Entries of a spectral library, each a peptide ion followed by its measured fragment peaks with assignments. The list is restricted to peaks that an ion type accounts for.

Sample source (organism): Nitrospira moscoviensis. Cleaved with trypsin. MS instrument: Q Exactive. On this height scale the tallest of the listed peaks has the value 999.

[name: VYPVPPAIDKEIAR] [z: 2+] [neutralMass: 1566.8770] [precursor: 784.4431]
    136.075[173] (imm(Y))
    141.101[35] (PA-CO internal)
    169.096[72] (PA internal)
    169.133[332] (PV-CO internal)
    175.118[147] (y1)
    197.128[174] (PV internal)
    235.143[225] (a2)
    261.123[43] (YP internal)
    263.137[231] (b2)
    266.149[68] (PPA internal)
    359.238[45] (y3)
    360.191[128] (b3)
    494.262[36] (PPAID internal)
    506.789[276] (y9++)
    555.317[999] (y10++)
    616.372[178] (y5)
    915.522[63] (y8)
    1012.574[130] (y9)
    1109.627[600] (y10)
    1305.742[94] (y12)
END
Confidence: near certain, 99%